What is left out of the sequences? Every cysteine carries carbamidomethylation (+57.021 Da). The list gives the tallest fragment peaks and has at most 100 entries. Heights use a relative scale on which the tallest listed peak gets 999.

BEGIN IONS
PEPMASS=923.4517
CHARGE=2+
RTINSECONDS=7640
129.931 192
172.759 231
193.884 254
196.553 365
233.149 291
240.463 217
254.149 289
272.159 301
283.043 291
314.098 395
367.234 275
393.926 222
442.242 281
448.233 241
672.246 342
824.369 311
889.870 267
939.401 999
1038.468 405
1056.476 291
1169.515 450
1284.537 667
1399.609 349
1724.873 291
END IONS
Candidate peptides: {"IASLPDSNEEIDDTILT": 0.90}
Mods: none; Formula: C78H128N18O33; Share of listed intensity explained: 31%; From protein: GCN1 activator of EIF2AK4 (GCN1, A0A671VTA2); Location: 2652-2668; Taxon: Sparus aurata
Interpreted peaks: 233.149 y2 | 254.149 b3-H2O | 272.159 b3 | 367.234 b4-H2O | 672.246 internal-PDSNEE | 1038.468 b10-H2O | 1056.476 b10 | 1399.609 b13

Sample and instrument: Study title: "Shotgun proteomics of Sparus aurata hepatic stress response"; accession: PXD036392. Sample origin: Sparus aurata. Recorded for this sample: material: liver; trial: net handling; time: 45 days. Digestion: trypsin. Instrument for these spectra: Q Exactive.